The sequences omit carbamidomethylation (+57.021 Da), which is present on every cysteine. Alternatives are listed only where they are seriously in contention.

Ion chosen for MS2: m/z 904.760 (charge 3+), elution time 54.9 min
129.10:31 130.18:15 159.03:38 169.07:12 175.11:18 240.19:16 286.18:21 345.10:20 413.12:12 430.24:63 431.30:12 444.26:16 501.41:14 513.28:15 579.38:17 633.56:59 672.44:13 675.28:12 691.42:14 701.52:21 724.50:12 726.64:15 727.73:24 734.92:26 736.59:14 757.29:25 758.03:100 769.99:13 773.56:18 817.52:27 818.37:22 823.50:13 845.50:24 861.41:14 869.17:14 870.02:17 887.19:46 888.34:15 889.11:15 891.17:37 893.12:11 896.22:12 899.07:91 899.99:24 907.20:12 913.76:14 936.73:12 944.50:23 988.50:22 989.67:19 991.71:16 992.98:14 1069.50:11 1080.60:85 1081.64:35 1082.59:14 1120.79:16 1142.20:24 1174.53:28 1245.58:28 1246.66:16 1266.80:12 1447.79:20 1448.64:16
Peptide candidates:
  RAGSEEAWTWASDGKGSYTLEPASR (confidence 0.99)
Molecular formula: C117H174N34O41
Calculated mass: 2711.2576 Da
Matched intensity: 47%
Bonds covered: 12 of 24
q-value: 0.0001
From protein: Chaperone protein HtpG (htpG, A9W1H7)
Residues: 148-172
Observed mass: 2711.258 Da
Order not shown by the fragments: R1-E5, E6-W8, S12-D13, G14-K15, S17-Y18, L20-E21, P22-S24
Peaks accounted for: 129.10 -> a_1, 159.03 -> imm(W), 175.11 -> y_1, 430.24 -> y_4, 431.30 -> y_4 13C, 444.26 -> b_8^2, 501.41 -> b_5, 633.56 -> y_12^2, 672.44 -> y_6, 724.50 -> b_13^2, 769.99 -> y_15^2, 773.56 -> y_7, 845.50 -> b_16^2, 899.07 -> precursor-H2O^3, 913.76 -> y_17^2, 988.50 -> b_9, 1080.60 -> y_10, 1081.64 -> y_10 13C, 1142.20 -> b_21^2, 1174.53 -> b_10, 1245.58 -> b_11, 1246.66 -> b_11 13C, 1447.79 -> b_13, 1448.64 -> b_13 13C

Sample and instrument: The material is from Methylorubrum extorquens PA1. Conditions of this sample: strain: PA1; material: bacterial cells. Protease used: trypsin. Note that the data were acquired on Orbitrap Fusion with HCD fragmentation. The fragment scans are low resolution (about ±0.5 m/z).